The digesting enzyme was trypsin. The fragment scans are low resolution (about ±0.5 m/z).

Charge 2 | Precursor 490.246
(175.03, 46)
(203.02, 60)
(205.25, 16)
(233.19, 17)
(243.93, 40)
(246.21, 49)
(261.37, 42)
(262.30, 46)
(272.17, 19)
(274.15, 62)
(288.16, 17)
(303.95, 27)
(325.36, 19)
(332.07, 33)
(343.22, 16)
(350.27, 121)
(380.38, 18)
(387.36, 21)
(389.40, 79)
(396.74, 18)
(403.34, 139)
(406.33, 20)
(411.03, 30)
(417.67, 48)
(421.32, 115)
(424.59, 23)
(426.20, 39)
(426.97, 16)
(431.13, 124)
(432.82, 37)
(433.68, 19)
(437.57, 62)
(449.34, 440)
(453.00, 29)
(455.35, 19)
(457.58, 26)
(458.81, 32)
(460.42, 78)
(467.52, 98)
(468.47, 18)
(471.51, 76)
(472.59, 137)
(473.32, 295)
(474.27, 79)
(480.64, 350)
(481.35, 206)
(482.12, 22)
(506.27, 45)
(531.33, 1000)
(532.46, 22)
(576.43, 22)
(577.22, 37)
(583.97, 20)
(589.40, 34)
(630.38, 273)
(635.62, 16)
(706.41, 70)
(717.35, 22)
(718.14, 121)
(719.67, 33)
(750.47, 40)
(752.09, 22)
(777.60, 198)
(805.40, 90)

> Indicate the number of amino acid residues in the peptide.
Length: 9 residues.

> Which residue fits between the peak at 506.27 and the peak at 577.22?
It works out to 70.95, which fits alanine (A) (residue mass 71.04).

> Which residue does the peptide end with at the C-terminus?
The residue is arginine (R).

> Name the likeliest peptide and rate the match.
SDFVGAEVR (0.99)

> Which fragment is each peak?
274.15: y2, 403.34: y3, 531.33: y5, 630.38: y6, 777.60: y7, 203.02: b2, 350.27: b3, 449.34: b4, 506.27: b5, 577.22: b6, 706.41: b7, 805.40: b8, 332.07: b3-H2O, 431.13: b4-H2O, 421.32: a4, 481.35: precursor-H2O++, 532.46: y5 isotope

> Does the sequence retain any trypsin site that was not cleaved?
Zero missed sites.

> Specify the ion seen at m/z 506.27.
m/z 506.27, ion b5, the first 5 residues (SDFVG), charge 1+.